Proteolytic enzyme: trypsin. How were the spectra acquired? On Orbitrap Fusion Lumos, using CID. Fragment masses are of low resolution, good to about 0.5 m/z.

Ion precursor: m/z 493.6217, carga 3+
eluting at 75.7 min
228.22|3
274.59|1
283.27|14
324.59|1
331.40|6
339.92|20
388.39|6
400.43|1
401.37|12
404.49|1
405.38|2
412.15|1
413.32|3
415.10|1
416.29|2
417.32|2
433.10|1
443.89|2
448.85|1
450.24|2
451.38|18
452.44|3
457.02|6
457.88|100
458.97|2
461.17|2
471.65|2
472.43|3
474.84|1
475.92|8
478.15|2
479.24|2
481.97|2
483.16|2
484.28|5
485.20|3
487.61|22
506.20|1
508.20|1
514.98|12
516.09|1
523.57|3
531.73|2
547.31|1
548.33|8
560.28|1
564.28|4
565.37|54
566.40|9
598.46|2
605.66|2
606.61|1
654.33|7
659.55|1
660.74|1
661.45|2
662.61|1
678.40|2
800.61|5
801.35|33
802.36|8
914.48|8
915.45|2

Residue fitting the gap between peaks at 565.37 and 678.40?
Peak-to-peak difference 113.03; matches leucine or isoleucine (L/I), residue mass 113.08.

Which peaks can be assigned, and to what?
{"y(1)": 451.38, "y(2)": 565.37, "y(2)++": 283.27, "y(3)": 678.40, "y(3)++": 339.92, "y(4)++": 413.32, "b(3)": 654.33, "b(4)": 801.35, "b(4)++": 401.37, "b(5)": 914.48, "b(5)++": 457.88, "b(6)++": 514.98, "y(2)-NH3": 548.33, "a(2)": 479.24, "precursor-H2O+++": 487.61, "y(1) 13C": 452.44, "y(2) 13C": 566.40, "b(4) 13C": 802.36, "b(5) 13C": 915.45}

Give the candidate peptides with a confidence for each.
(tmtpro)-SDFFINK(tmtpro)
Match confidence: highly likely, 85%
Next best: -

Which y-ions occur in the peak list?
y1, y2, y3 and y4.

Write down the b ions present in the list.
b3, b4, b5 and b6.